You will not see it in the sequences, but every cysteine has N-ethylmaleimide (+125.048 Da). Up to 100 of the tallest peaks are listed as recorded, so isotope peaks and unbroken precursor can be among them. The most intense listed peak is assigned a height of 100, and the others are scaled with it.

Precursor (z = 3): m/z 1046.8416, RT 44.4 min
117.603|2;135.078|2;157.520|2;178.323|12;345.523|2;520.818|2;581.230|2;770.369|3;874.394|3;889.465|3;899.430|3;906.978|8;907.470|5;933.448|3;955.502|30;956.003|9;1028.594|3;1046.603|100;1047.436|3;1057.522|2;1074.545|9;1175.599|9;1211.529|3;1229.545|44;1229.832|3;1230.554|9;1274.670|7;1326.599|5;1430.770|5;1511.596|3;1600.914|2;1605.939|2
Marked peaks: 889.465 is y9+ | 1074.545 is y11+ +GQ | 1175.599 is y12+ +T | 1274.670 is y13+ +V | 1430.770 is y15+ +GV | 906.978 is y19++ | 955.502 is y20++ +P | 770.369 is b8+ | 899.430 is b9+ +E | 1229.545 is b13+ | 1326.599 is b14+ +P | 1057.522 is y11-NH3+ | 1211.529 is b13-H2O+ | 874.394 is b19-H2O++ | 956.003 is y20++ isotope | 1230.554 is b13+ isotope
Proposed peptide: REPSTAGAEGTGDPPPSTGVVTGQTEAEAAAVK, probability 0.90
PTMs: none; Mass error: -2.6 ppm; Intensity explained: 51%; Bond coverage: 9 of 32; Protein match: E3 ubiquitin protein ligase (FGENESH: predicted gene_3.617, A0A0K3CCP3); Residues: 278-310; Taxon: Rhodotorula toruloides; Observed mass: 3137.503 Da; Residues the ladder does not order: R1-A8, G10-D13, P15-T18, G19-V20, G23-Q24, T25-K33

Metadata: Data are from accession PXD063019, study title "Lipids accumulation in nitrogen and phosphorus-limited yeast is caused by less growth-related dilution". Species listed for the study: Yarrowia lipolytica and Rhodotorula toruloides. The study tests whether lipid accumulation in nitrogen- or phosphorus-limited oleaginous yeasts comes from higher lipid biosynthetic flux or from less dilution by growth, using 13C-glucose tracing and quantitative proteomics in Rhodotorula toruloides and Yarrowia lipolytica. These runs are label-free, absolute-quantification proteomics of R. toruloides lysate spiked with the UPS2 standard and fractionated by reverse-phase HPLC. Experimental condition: strain: IFO0880; material: cells; method: label-free data-dependent acquisition, Orbitrap Fusion Lumos. Digestion enzyme: trypsin. Fragmentation type: HCD.